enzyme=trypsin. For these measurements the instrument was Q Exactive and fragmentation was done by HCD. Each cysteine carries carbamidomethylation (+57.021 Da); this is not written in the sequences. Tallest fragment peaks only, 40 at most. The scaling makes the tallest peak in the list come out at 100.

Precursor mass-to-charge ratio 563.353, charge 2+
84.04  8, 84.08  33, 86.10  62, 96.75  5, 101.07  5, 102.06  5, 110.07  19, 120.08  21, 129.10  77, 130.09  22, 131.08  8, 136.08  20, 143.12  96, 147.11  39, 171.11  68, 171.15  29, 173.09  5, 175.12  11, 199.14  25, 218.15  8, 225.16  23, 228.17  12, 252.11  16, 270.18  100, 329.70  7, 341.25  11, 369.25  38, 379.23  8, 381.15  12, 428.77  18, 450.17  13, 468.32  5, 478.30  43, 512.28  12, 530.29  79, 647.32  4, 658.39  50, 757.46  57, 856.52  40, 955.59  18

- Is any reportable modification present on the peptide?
  No modification to report.

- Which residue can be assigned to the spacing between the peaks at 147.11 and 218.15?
  A difference of 71.04 is observed; it matches alanine (A), residue mass 71.04.

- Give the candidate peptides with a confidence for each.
  GIVVVKPGASAK
How sure: 0.99
Next best: none found

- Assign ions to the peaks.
  84.08	imm K-NH3
86.10	imm L/I
129.10	y1-H2O
130.09	y1-NH3
143.12	a2
147.11	y1
171.11	b2
171.15	internal VV-CO
199.14	internal VV
218.15	y2
228.17	internal VK
270.18	b3
329.70	y7^2
341.25	a4
369.25	b4
379.23	y8^2
428.77	y9^2
468.32	b5
478.30	y10^2
512.28	y6-H2O
530.29	y6
658.39	y7
757.46	y8
856.52	y9
955.59	y10

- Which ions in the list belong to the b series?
  b2, b3, b4 and b5.